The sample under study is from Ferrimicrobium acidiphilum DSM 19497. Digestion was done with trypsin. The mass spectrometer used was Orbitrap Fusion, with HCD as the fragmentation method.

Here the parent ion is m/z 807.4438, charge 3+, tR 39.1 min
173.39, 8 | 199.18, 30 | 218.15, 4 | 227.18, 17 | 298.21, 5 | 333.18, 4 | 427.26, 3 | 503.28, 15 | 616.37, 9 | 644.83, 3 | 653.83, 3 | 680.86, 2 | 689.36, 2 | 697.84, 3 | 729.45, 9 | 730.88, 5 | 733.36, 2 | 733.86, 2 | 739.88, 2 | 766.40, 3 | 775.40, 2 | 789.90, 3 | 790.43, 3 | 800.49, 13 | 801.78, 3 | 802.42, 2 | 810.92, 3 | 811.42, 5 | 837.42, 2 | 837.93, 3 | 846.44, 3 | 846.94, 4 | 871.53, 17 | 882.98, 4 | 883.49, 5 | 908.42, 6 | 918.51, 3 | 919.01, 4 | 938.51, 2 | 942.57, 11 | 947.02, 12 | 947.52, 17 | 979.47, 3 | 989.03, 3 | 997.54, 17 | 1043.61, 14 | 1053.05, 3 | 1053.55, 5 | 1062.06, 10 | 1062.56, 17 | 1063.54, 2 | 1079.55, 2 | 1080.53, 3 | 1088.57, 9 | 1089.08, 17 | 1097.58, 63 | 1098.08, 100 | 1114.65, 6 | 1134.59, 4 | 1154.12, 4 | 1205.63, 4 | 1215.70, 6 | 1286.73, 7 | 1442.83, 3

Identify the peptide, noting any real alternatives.
LIAETGAGQHGVATATAAALLGLDAK (very high, 99%)

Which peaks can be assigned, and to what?
199.18: a2; 218.15: y2; 227.18: b2; 298.21: b3; 333.18: y3; 427.26: b4; 503.28: y5; 616.37: y6; 644.83: b14-H2O 2+; 689.36: b15 2+; 729.45: y7; 730.88: b16-H2O 2+; 739.88: b16 2+; 766.40: b17-H2O 2+; 775.40: b17 2+; 800.49: y8; 801.78: precursor-NH3 3+; 810.92: b18 2+; 811.42: b18 2+ 13C; 837.93: b19-NH3 2+; 846.44: b19 2+; 846.94: b19 2+ 13C; 871.53: y9; 882.98: y19 2+; 883.49: y19 2+ 13C; 918.51: y20 2+; 919.01: y20 2+ 13C; 942.57: y10; 947.02: y21 2+; 947.52: y21 2+ 13C; 989.03: y22-NH3 2+; 997.54: y22 2+; 1043.61: y11; 1053.05: y23-H2O 2+; 1053.55: y23-NH3 2+; 1062.06: y23 2+; 1062.56: y23 2+ 13C; 1088.57: y24-H2O 2+; 1089.08: y24-NH3 2+; 1097.58: y24 2+; 1098.08: y24 2+ 13C; 1114.65: y12; 1134.59: b12; 1154.12: y25 2+; 1205.63: b13; 1215.70: y13; 1286.73: y14; 1442.83: y16

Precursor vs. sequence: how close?
Expected m/z 807.4430; deviation +1.0 ppm.

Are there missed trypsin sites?
It has none.

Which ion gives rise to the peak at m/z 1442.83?
The peak at m/z 1442.83 is y16: the last 16 residues (GVATATAAALLGLDAK), charge 1+.

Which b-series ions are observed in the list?
b2, b3, b4, b12, b13, b15, b16, b17, b18 and b19.